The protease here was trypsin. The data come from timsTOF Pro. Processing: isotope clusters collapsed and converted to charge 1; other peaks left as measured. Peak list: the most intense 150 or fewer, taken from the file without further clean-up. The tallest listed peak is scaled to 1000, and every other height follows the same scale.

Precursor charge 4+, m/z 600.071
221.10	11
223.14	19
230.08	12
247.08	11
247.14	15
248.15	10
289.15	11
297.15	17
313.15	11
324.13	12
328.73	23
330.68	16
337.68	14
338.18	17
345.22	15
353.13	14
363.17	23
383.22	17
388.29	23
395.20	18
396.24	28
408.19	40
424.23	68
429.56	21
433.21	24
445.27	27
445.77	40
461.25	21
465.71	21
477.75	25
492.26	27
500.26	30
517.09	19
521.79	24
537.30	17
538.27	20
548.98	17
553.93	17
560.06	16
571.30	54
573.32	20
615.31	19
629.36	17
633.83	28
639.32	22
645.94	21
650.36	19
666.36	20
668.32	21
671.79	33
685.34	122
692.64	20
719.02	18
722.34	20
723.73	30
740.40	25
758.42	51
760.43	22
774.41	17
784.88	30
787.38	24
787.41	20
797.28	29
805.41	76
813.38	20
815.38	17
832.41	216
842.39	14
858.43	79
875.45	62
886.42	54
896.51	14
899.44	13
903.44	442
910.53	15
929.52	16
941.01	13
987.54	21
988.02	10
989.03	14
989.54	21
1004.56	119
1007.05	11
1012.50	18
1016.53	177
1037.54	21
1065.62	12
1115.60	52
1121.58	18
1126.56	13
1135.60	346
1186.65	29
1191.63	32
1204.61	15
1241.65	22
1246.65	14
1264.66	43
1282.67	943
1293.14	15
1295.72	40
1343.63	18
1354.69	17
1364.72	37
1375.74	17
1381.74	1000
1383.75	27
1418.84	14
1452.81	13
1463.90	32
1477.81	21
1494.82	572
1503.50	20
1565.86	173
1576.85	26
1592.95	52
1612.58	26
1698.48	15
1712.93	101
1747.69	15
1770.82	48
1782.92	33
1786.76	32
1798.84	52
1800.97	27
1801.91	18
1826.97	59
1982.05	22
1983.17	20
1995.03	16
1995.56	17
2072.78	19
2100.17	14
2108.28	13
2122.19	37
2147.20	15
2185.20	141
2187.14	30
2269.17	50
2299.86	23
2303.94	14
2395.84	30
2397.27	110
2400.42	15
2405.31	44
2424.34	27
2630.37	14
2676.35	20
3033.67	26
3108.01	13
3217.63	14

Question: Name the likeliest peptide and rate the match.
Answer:
1) KGTHFNFAIVFMDLKRPGYR, probability 0.99

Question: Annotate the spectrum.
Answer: 338.18 -> y2 | 492.26 -> y4 | 445.27 -> y7 2+ | 1004.56 -> y8 | 1135.60 -> y9 | 1282.67 -> y10 | 1381.74 -> y11 | 461.25 -> y11 3+ | 1494.82 -> y12 | 1565.86 -> y13 | 1712.93 -> y14 | 1826.97 -> y15 | 2269.17 -> y19 | 424.23 -> b4 | 571.30 -> b5 | 685.34 -> b6 | 832.41 -> b7 | 903.44 -> b8 | 1016.53 -> b9 | 1115.60 -> b10 | 875.45 -> b15 2+ | 1264.66 -> y10-H2O | 1364.72 -> y11-NH3 | 1477.81 -> y12-NH3 | 668.32 -> b6-NH3 | 815.38 -> b7-NH3 | 408.19 -> b7-NH3 2+ | 886.42 -> b8-NH3 | 500.26 -> b9-NH3 2+ | 2397.27 -> prec | 247.14 -> internal VF

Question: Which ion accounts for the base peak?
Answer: The ion at m/z 1381.74 is y11, corresponding to the last 11 residues (VFMDLKRPGYR), charge 1+.

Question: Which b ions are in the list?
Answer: b4, b5, b6, b7, b8, b9, b10 and b15.